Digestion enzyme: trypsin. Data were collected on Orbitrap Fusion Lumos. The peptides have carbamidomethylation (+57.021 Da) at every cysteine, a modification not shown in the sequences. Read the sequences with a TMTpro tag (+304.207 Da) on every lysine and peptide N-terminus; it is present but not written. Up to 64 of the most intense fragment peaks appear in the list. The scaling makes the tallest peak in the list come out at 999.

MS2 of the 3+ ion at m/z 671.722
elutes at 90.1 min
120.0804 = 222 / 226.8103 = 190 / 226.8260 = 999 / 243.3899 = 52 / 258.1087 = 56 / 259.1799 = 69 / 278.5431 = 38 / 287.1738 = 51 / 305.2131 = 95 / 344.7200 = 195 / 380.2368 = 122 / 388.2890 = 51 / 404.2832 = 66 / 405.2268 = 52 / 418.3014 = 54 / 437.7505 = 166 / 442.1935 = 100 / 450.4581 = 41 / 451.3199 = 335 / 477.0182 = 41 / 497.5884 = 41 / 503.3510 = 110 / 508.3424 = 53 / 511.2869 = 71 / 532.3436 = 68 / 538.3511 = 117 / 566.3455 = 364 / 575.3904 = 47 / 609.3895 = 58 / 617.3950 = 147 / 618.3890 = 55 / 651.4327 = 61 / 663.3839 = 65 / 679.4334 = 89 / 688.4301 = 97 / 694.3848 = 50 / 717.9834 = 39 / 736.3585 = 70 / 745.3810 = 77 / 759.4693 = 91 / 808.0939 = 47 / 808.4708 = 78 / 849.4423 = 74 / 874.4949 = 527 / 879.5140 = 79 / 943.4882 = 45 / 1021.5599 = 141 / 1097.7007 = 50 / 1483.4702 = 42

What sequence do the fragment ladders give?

Precursor: m/z 671.722; charge: 3+; neutral mass: 2012.144 Da.

y series, C-terminal residue first, counted from water plus a proton (19.018):
y1 451.3199: +432.3021 = K(+304.21)
y2 566.3455: +115.0256 = perhaps D
y3 679.4334: +113.0879 = L/I
y4 808.4708: +129.0374 = E
y5 879.5140: +71.0432 = A
From the last y ion to the intact peptide (MH+): 1133.64 = an unassigned stretch

b series, read from the N-terminus, beginning at a proton (1.007):
b1 404.2832: +403.2759 = V with the terminal +304.21
b2 503.3510: +99.0678 = V
b3 617.3950: +114.0440 = N
b4 688.4301: +71.0351 = A
b5 759.4693: +71.0392 = A
b6 874.4949: +115.0256 = D
b7 1021.5599: +147.0650 = F

Across the two ladders, b 1021.5599 to the complement of y 879.5140: 113.08 = L/I

These singly charged ions give only part of the sequence: VVNAADFLAEL<gap 115.0256>K. I and L are not distinguished.

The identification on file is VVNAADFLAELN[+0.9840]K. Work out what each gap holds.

N[+0.9840] weighs 115.027, for the gap of 115.0256.
The whole peptide comes to 2012.144 Da, against 2012.144 measured.

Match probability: 99%
Annotated peaks: {"b6": 874.4949, "y2": 566.3455, "y1": 451.3199, "immonium F": 120.0804, "b3": 617.3950, "b7": 1021.5599, "b2": 503.3510, "b4": 688.4301, "intact tag": 305.2131, "b5": 759.4693, "y3": 679.4334, "y5": 879.5140, "y4": 808.4708, "b1": 404.2832, "int(AAD)": 258.1087}